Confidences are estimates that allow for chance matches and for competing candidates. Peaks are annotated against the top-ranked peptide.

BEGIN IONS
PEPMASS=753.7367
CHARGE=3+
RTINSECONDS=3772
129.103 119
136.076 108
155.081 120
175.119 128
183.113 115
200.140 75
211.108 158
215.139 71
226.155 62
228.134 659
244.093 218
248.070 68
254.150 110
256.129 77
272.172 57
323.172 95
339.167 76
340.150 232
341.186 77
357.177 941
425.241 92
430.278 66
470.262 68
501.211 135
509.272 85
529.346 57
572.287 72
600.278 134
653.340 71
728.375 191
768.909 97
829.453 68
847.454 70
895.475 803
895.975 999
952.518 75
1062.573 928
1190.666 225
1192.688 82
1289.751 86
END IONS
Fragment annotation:
- 175.12: y1 +R
- 272.17: y2 +P
- 653.34: y5 +YAF
- 1062.57: y10
- 1190.67: y11 +K
- 768.91: y14++ +SC[+57.0215]V
- 895.48: y17++ +PGV
- 228.13: b2 +LN
- 357.18: b3 +E
- 470.26: b4 +I
- 211.11: b2-NH3
- 339.17: b3-H2O
- 340.15: b3-NH3
- 200.14: a2
- 155.08: internal PG
- 226.16: internal KP
- 244.09: internal NE
- 248.07: internal SC[+57.0215]
- 254.15: internal PGV
- 341.19: internal PGVS
- 501.21: internal PGVSC[+57.0215]
- 600.28: internal PGVSC[+57.0215]V
- 136.08: Imm-Y
- 895.98: y17++ 13C
Candidate: LNEIPGVSC[+57.0215]VKPAGALYAFPR [almost certain, 99%]
Mods: carbamidomethylation on C9 | Formula: C103H163N27O28S | Calculated mass: 2258.1882 Da | Explained intensity: 82% | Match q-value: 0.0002 | Protein: Alanine aminotransferase (aspC, P9WQ91) | Protein positions: 342-362 | Residues whose order the peaks leave open: L1-N2, P5-V7, S8-V10, P12-L16, Y17-F19

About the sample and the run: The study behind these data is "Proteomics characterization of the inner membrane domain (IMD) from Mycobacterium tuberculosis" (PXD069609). This sample is of Mycobacterium tuberculosis TBR27 origin. Membrane fractions pelleted, SDS-PAGE short run, in-gel trypsin digestion; nanoLC on C18 column, 150 min gradient, Q Exactive DDA, HCD. Sample conditions: material: inner membrane domain fraction; medium: Middlebrook 7H9 with OADC. The digesting enzyme was trypsin. The spectra were recorded on Q Exactive.